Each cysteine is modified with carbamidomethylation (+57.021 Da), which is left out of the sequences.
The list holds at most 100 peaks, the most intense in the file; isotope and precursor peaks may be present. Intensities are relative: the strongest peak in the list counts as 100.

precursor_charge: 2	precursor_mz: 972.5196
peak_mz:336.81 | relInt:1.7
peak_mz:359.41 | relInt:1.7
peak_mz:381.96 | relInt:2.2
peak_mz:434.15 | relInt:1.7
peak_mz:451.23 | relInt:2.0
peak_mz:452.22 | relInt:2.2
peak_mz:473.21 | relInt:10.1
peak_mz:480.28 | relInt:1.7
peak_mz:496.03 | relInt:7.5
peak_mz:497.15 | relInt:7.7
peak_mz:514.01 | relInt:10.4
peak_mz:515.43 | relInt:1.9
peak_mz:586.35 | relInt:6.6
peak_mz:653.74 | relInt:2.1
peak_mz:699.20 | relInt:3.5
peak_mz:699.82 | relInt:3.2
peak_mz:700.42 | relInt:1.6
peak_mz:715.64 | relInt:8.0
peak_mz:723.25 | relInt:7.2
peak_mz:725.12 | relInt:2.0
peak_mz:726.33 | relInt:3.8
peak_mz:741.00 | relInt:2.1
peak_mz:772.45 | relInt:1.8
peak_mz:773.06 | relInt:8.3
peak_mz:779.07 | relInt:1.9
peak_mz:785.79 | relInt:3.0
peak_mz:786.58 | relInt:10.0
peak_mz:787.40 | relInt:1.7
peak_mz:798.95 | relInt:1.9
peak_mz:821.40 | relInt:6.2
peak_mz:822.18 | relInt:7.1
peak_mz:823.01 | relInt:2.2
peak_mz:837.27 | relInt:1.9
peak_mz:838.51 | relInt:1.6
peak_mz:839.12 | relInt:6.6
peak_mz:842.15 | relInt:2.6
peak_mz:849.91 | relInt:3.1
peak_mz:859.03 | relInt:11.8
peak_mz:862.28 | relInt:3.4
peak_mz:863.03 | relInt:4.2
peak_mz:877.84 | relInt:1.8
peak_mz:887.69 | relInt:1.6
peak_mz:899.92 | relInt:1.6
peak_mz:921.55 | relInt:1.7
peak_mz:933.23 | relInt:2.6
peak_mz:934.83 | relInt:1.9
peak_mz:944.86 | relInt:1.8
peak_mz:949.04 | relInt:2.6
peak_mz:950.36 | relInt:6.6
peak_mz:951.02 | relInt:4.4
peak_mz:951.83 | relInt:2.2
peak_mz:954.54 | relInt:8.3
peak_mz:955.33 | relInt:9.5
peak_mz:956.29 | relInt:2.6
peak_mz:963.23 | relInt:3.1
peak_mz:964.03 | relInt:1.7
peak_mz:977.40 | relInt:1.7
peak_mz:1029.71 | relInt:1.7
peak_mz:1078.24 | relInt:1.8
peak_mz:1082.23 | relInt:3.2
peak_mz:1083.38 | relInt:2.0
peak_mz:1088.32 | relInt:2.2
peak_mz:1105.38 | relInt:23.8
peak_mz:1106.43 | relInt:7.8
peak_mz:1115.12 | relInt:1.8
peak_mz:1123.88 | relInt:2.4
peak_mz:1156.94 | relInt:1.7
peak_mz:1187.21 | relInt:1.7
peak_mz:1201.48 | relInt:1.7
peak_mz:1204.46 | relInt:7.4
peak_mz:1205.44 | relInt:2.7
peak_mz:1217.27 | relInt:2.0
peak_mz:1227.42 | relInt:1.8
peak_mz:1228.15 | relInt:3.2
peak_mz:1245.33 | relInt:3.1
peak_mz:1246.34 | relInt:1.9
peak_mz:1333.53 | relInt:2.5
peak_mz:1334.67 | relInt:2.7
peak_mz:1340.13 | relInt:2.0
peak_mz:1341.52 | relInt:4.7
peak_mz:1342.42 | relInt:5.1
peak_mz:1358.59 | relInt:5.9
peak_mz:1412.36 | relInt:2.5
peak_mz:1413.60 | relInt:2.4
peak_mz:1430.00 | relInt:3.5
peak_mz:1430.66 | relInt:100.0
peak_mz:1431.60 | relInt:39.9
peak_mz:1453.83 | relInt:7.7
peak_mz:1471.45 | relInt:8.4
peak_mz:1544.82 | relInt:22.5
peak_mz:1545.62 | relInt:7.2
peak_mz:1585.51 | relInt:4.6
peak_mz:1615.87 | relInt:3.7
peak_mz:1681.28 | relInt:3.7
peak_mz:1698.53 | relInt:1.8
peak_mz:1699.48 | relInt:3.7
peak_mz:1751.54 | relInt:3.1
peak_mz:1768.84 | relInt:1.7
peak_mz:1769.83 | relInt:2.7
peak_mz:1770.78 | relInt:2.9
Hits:
#1 LNTANPEVQDYLLNIAR: near certain
Molecular formula: C85H138N24O28 | Error: +6.9 ppm | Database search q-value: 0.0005 | Protein match: Glycosidase (C8U37_104101, A0A2T5INQ6) | Protein positions: 309-325 | Order not fixed by the main ion series: L1-N2, T3-A4, Q9-D10, I15-A16
Peak labels:
473.21,y4
586.35,y5
699.20,y6
862.28,y7
1105.38,y9
1204.46,y10
1333.53,y11
1430.66,y12
1544.82,y13
773.06,y13²⁺
859.03,y15²⁺
514.01,b5
839.12,b8
1082.23,b10
1245.33,b11
1358.59,b12
1471.45,b13
1585.51,b14
1769.83,b16
1088.32,y9-NH3
381.96,b4-H2O
496.03,b5-H2O
497.15,b5-NH3
723.25,b7-NH3
822.18,b8-NH3
950.36,b9-NH3
1341.52,b12-NH3
823.01,b8-NH3 iso1
1083.38,b10 iso1
1106.43,y9 iso1
1205.44,y10 iso1
1246.34,b11 iso1
1431.60,y12 iso1
1545.62,y13 iso1
1770.78,b16 iso1

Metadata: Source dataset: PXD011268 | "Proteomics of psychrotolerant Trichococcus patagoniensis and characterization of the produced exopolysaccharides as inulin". The sample originates from Trichococcus patagoniensis. Proteolytic enzyme: trypsin. These are CID spectra acquired on LTQ Orbitrap. Fragments were measured at unit resolution, so match them within 0.5 m/z.